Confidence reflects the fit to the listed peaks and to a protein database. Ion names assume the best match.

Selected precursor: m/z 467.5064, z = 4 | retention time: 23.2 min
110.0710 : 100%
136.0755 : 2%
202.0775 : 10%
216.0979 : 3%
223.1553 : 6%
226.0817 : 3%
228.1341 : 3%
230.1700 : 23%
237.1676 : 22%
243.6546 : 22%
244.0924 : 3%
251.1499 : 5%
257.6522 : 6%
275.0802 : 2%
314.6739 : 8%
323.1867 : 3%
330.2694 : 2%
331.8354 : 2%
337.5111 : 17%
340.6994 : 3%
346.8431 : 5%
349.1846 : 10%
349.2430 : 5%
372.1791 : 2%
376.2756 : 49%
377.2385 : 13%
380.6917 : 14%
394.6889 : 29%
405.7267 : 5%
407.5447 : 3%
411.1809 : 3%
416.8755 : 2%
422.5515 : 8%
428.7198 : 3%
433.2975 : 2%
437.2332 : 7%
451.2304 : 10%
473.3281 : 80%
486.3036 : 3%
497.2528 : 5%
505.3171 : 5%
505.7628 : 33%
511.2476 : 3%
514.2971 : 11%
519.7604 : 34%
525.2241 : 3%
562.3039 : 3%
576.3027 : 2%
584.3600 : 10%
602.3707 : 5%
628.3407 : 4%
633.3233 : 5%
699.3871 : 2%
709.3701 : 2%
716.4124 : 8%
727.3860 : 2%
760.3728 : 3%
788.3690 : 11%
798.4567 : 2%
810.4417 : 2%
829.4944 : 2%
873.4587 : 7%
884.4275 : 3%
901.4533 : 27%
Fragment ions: 376.2756 y_1 | 473.3281 y_2 | 237.1676 y_2^2 | 602.3707 y_3 | 716.4124 y_4 | 829.4944 y_5 | 377.2385 b_1 | 514.2971 b_2 | 257.6522 b_2^2 | 628.3407 b_3 | 314.6739 b_3^2 | 788.3690 b_4 | 394.6889 b_4^2 | 901.4533 b_5 | 451.2304 b_5^2 | 519.7604 b_6^2 | 346.8431 b_6^3 | 576.3027 b_7^2 | 633.3233 b_8^2 | 422.5515 b_8^3 | 584.3600 y_3-H2O | 699.3871 y_4-NH3 | 884.4275 b_5-NH3 | 511.2476 b_6-NH3^2 | 349.2430 a_1 | 486.3036 a_2 | 760.3728 a_4 | 873.4587 a_5 | 216.0979 int(NE-CO) | 223.1553 int(LH-CO) | 226.0817 int(NE-H2O) | 228.1341 int(IN) | 244.0924 int(NE) | 251.1499 int(LH) | 275.0802 int(NC(+57.02)) | 411.1809 int(C(+57.02)LH) | 525.2241 int(HNC(+57.02)L) | 110.0710 immonium H | 230.1700 whole tag
Best hit: (+229.16)-FHNC(+57.02)LHINEPK(+229.16) (secure, 99%)
Modifications: a TMT 6/10/11-plex tag on the N-terminus, carbamidomethylation on C4 and a TMT 6/10/11-plex tag on K11 | Elemental formula: C78[13C]8H133N21[15N]2O21S | Theoretical neutral mass: 1865.9976 Da | Order not fixed by the main ion series: none

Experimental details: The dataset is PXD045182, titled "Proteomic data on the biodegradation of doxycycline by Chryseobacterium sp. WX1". Sample species: Chryseobacterium sp. P567. Recorded for this sample: strain: WX1; material: cells; time: 24 h; medium: doxycycline degradation medium. Proteolysis was carried out with trypsin. Run on Orbitrap Exploris 480, fragmented with HCD.